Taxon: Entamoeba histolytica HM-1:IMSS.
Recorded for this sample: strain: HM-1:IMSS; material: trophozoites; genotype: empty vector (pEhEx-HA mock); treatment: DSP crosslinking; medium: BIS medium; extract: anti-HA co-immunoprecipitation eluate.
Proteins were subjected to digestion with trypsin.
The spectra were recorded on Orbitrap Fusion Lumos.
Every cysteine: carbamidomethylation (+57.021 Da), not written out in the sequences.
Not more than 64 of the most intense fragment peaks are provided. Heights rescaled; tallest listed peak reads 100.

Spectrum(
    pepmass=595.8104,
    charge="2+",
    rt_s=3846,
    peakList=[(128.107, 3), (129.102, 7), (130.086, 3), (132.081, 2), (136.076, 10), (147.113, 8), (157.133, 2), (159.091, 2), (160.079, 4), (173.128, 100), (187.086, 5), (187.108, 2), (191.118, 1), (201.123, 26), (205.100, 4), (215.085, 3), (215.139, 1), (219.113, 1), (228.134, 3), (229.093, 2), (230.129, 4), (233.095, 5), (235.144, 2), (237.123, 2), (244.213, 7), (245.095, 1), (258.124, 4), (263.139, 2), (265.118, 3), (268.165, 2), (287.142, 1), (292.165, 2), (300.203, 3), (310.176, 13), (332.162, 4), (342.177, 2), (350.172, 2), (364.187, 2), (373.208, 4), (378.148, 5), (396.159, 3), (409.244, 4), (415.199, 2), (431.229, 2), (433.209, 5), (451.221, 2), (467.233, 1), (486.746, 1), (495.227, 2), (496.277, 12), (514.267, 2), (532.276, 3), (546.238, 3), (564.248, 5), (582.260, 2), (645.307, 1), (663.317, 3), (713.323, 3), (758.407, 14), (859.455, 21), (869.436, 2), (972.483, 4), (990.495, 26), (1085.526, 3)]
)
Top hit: SIMTYVSVYK
ID confidence: secure, 99%
Mods: none | Theoretical neutral mass: 1189.6053 Da | Backbone bonds with an ion: 7 of 9 | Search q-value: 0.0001 | Observed mass: 1189.606 Da | Residues the ladder does not order: S1-I2, Y5-V6
Annotated peaks: 129.10: y1-H2O, 130.09: y1-NH3, 136.08: Y immonium, 147.11: y1, 173.13: a2, 187.11: int. VS, 201.12: b2, 205.10: int. MT-CO, 215.09: int. MT-H2O, 233.10: int. MT, 235.14: int. YV-CO, 237.12: int. TY-CO, 263.14: int. YV, 265.12: int. TY, 292.17: y2-H2O, 310.18: y2, 332.16: b3, 350.17: int. YVS, 364.19: int. TYV, 378.15: int. MTY-H2O, 396.16: int. MTY, 409.24: y3, 415.20: b4-H2O, 433.21: b4, 451.22: int. TYVS, 486.75: y8-H2O++, 495.23: int. MTYV, 496.28: y4, 758.41: y6, 859.46: y7, 972.48: y8-H2O, 990.50: y8